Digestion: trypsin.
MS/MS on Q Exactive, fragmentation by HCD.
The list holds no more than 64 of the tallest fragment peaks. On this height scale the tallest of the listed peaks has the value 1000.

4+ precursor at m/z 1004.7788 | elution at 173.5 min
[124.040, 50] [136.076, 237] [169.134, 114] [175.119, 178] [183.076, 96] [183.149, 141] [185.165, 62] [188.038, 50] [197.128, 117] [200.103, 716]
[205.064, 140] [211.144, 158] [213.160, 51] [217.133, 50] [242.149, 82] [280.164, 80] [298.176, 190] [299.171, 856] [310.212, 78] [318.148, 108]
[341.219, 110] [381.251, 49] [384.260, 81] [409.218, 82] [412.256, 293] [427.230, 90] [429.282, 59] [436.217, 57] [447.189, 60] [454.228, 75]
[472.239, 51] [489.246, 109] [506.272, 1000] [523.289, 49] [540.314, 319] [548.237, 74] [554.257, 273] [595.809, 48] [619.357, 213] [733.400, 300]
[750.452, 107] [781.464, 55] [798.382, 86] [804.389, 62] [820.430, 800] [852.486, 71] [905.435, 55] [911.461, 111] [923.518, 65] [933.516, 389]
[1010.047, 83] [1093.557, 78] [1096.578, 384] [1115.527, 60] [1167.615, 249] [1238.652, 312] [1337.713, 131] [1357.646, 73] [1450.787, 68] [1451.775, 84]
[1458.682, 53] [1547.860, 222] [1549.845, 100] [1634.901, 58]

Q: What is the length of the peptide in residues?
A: Residues: 37.

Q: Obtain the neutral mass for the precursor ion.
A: The neutral mass is 4015.086 Da, from (m/z − 1.00728) × 4.

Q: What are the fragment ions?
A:
m/z 175.119: y1
m/z 409.218: y3
m/z 506.272: y4
m/z 619.357: y5
m/z 733.400: y6
m/z 820.430: y7
m/z 933.516: y8
m/z 1096.578: y9
m/z 1167.615: y10
m/z 1238.652: y11
m/z 1337.713: y12
m/z 1547.860: y14
m/z 1634.901: y15
m/z 1010.047: y19++
m/z 200.103: b2
m/z 299.171: b3
m/z 412.256: b4
m/z 540.314: b5
m/z 750.452: b7
m/z 1093.557: b10
m/z 489.246: y4-NH3
m/z 183.076: b2-NH3
m/z 523.289: b5-NH3
m/z 384.260: a4
m/z 169.134: int. PV-CO
m/z 183.149: int. PI-CO
m/z 185.165: int. VI-CO
m/z 197.128: int. PV
m/z 205.064: int. GM[Oxidation]
m/z 211.144: int. PI
m/z 213.160: int. VI
m/z 242.149: int. IQ
m/z 280.164: int. TPV-H2O
m/z 298.176: int. TPV
m/z 310.212: int. PLV
m/z 318.148: int. IGM[Oxidation]
m/z 341.219: int. QVI
m/z 381.251: int. PLVA
m/z 447.189: int. GM[Oxidation]LE
m/z 472.239: int. PVTSS
m/z 554.257: int. PINND
m/z 136.076: imm Y

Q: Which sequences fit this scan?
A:
1. AQVIQPINNDPFIGM[Oxidation]LETPVTSSPLVAAYLSNLPAYR	99%